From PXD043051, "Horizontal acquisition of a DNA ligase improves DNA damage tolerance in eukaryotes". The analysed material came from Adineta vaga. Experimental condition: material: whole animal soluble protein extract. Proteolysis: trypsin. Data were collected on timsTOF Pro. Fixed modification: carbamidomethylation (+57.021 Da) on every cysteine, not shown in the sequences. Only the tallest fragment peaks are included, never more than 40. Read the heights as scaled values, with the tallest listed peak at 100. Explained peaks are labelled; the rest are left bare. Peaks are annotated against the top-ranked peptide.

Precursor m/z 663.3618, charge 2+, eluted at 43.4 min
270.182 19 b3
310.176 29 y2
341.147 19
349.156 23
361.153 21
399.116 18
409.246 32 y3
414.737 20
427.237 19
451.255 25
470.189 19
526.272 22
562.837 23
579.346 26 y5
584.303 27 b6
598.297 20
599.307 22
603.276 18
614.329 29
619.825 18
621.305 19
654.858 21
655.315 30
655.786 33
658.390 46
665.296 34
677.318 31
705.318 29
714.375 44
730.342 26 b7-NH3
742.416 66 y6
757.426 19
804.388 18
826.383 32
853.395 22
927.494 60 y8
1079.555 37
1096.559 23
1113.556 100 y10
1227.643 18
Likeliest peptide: VLGEGQYAVVYK 99%
Precursor mass error: +4.8 ppm
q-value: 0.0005
Residues the ladder does not order: V1-L2, G5-Q6, A8-V9, Y11-K12